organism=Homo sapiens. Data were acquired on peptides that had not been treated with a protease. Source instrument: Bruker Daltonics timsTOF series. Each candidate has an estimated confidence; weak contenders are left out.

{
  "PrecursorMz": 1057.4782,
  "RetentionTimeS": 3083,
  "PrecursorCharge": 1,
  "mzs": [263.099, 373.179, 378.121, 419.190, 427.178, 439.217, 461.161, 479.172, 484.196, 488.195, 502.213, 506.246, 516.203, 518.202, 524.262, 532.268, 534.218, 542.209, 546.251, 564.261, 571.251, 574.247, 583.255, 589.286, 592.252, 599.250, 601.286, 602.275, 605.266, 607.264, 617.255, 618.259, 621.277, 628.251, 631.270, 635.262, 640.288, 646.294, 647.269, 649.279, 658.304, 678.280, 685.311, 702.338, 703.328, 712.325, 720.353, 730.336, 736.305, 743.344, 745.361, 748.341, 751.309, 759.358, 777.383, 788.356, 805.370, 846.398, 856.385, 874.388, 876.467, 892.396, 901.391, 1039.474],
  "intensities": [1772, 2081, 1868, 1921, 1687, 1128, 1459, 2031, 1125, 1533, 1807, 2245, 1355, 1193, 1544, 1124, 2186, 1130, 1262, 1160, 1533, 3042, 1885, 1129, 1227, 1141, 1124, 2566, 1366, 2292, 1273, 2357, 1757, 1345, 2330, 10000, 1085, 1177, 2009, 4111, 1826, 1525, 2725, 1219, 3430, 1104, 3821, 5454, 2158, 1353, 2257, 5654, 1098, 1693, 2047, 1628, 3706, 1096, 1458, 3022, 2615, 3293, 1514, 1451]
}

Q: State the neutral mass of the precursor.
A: Neutral mass: 1056.471 Da; formula: (m/z − 1.00728) × 1.

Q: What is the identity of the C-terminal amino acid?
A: F (phenylalanine).

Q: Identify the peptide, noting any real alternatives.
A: GVFDDTLGSF
Confidence: very high
Not ruled out: none

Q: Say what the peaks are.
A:
- 524.262: y5
- 901.391: y8
- 419.190: b4
- 534.218: b5
- 635.262: b6
- 748.341: b7
- 805.370: b8
- 892.396: b9
- 506.246: y5-18
- 621.277: y6-18
- 736.305: y7-18
- 516.203: b5-18
- 617.255: b6-18
- 730.336: b7-18
- 874.388: b9-18
- 607.264: a6
- 720.353: a7
- 777.383: a8
- 1039.474: precursor-18
- 378.121: int FDD
- 479.172: int FDDT

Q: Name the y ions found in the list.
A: y5 and y8.

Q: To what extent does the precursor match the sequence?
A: The m/z calculates to 1057.4837, so the error is -5.2 ppm.